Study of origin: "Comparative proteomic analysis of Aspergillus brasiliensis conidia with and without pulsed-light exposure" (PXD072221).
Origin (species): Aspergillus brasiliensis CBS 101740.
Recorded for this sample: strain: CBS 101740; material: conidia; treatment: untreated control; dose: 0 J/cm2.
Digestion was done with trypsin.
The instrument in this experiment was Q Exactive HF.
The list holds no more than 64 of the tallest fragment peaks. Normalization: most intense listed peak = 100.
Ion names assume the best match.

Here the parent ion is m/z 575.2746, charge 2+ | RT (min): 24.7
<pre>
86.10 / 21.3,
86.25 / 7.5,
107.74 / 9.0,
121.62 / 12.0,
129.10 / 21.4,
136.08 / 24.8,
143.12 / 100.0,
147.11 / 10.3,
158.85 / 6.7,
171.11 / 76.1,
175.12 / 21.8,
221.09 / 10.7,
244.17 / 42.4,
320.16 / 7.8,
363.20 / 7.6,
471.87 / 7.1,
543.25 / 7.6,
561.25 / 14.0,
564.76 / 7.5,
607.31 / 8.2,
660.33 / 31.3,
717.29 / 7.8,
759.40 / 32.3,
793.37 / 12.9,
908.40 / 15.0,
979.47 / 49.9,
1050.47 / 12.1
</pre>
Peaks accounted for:
- 129.10: y1-H2O
- 143.12: a2
- 147.11: y1
- 171.11: b2
- 244.17: y2
- 607.31: y5
- 793.37: y7
- 908.40: y8
- 1050.47: y10
Peptide call: VAADGESFEPK (confidence 99%)
PTMs: none
Chemical formula: C50H76N12O19
Precursor error: -0.3 ppm
Intensity explained: 51%
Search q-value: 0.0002